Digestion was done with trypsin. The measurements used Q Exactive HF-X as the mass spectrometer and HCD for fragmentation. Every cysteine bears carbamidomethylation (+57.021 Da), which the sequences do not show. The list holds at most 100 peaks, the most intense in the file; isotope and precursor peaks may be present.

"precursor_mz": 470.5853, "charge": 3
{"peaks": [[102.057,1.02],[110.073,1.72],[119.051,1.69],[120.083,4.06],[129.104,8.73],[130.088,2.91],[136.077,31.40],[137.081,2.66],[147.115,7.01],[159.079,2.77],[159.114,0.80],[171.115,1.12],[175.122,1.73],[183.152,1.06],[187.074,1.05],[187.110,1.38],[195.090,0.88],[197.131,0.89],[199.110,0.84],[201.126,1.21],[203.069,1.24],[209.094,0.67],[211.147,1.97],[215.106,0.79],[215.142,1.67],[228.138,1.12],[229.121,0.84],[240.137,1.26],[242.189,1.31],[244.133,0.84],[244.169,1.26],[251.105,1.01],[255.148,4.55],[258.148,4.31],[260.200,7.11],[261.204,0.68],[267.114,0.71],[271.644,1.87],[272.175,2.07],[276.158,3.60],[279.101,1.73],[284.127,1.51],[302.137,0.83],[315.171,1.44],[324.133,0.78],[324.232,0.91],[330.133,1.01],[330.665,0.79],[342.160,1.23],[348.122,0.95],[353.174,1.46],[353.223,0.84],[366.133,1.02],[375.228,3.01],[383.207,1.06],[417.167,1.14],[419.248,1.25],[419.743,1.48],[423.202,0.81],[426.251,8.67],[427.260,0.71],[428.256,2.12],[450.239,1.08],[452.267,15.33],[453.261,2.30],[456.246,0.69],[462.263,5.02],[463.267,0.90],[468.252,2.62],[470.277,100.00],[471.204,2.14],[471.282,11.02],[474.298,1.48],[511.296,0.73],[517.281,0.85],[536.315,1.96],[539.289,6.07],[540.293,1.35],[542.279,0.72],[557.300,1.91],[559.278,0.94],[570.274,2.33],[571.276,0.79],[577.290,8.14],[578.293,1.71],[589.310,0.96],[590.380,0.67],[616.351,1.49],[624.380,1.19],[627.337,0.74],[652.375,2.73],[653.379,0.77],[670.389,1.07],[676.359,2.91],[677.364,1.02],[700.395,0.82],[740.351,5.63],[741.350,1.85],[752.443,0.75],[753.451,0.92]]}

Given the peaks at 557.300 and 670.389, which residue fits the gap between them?
The interval measures 113.089 and matches leucine or isoleucine (L/I), residue mass 113.084.

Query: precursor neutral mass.
In daltons, 1408.734, from (m/z − 1.00728) × 3.

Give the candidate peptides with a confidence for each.
EIKDALYDSVEK
Match confidence: confident
Next best: none close

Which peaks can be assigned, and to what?
147.115 = y1; 276.158 = y2; 375.228 = y3; 462.263 = y4; 577.290 = y5; 740.351 = y6; 557.300 = b5; 670.389 = b6; 129.104 = y1-H2O; 130.088 = y1-NH3; 258.148 = y2-H2O; 559.278 = y5-H2O; 353.223 = b3-H2O; 468.252 = b4-H2O; 539.289 = b5-H2O; 652.375 = b6-H2O; 102.057 = a1; 215.142 = a2; 159.079 = int DA-CO; 159.114 = int SV-CO; 187.074 = int DA; 187.110 = int SV; 201.126 = int VE-CO; 203.069 = int DS; 229.121 = int VE; 242.189 = int IK; 244.133 = int KD; 251.105 = int YD-CO; 279.101 = int YD; 284.127 = int DSV-H2O; 302.137 = int DSV; 315.171 = int KDA; 348.122 = int YDS-H2O; 366.133 = int YDS; 428.256 = int IKDA; 136.077 = Y immonium; 137.081 = Y immonium isotope; 463.267 = y4 isotope; 540.293 = b5-H2O isotope; 578.293 = y5 isotope; 653.379 = b6-H2O isotope; 741.350 = y6 isotope
Apparently also in the isolation window: FGHEVYSDVDLK [z=3] - 260.200 = y2; 342.160 = b3; 471.204 = b4; 474.298 = y4; 570.274 = b5; 676.359 = y6